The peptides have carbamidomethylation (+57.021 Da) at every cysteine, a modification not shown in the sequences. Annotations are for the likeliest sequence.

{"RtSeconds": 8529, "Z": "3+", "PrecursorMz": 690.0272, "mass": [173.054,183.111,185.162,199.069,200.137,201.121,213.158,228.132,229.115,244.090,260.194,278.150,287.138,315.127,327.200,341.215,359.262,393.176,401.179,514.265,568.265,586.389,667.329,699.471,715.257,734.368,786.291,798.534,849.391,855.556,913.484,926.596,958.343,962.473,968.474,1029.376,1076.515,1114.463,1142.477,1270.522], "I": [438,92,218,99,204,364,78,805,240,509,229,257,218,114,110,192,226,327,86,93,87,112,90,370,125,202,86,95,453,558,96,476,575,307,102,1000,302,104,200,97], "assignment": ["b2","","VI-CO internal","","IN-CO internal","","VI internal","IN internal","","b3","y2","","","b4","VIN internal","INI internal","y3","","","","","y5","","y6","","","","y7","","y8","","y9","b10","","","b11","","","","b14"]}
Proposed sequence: DGAAAQYGSDAIAGVINIVLK with a sodium ion in place of a proton (+21.982 Da); the site is not settled
Probability: 0.90
Precursor neutral mass: 2067.060 Da

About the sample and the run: The protease used was trypsin. Mass spectrometer: Q Exactive.